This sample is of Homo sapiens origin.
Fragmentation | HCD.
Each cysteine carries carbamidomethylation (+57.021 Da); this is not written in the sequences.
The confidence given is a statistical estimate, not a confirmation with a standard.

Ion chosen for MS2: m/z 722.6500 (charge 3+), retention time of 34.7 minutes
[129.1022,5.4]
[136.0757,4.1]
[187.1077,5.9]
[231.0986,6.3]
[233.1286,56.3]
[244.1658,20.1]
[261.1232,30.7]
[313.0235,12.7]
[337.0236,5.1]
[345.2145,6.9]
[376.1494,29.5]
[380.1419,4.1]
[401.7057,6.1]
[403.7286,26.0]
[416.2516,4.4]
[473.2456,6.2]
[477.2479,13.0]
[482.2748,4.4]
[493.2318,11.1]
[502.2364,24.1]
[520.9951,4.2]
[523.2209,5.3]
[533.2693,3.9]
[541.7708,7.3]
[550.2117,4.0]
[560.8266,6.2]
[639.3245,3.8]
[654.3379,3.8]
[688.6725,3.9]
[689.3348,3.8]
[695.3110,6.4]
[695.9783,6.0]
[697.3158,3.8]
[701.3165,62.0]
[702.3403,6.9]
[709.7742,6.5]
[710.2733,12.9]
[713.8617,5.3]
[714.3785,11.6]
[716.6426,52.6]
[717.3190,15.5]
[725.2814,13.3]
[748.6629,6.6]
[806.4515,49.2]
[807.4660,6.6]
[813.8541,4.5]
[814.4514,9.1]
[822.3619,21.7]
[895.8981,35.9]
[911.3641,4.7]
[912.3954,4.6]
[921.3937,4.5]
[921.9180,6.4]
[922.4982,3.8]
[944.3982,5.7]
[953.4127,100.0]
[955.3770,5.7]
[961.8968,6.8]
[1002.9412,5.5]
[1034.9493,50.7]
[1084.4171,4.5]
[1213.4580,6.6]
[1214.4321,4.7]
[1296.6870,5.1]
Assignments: 244.1658 y2 +PK, 345.2145 y3 +T, 482.2748 y4 +H, 806.4515 y7 +PQV, 403.7286 y7^2+, 477.2479 y8^2+ +M(+15.99), 541.7708 y9^2+ +E, 822.3619 y14^2+, 895.8981 y15^2+ +F, 953.4127 y16^2+ +D, 1034.9493 y17^2+ +Y, 261.1232 b2 +PY, 376.1494 b3 +D, 523.2209 b4 +F, 725.2814 b6 +SD, 955.3770 b8 +TE, 1084.4171 b9 +E, 1213.4580 b10 +E, 911.3641 b15^2+, 961.8968 b16^2+ +T, 129.1022 y1-H2O, 813.8541 y14-NH3^2+, 944.3982 y16-H2O^2+, 1002.9412 y17-CH4SO^2+, 233.1286 a2, 701.3165 precursor-CH4SO^3+, 716.6426 precursor-H2O^3+, 231.0986 internal TE, 136.0757 imm Y
ID: PYDFSDTEEEM(+15.99)PQVHTPK
Chance of being right: 99%
Modifications: oxidation on M11 | Precursor mass error: +1.0 ppm | Share of listed intensity explained: 73% | Source protein: DNA replication licensing factor MCM3 (MCM3, P25205) | Position in protein: 707-724 | Residues whose order the peaks leave open: S5-D6, T7-E8, P12-V14, P17-K18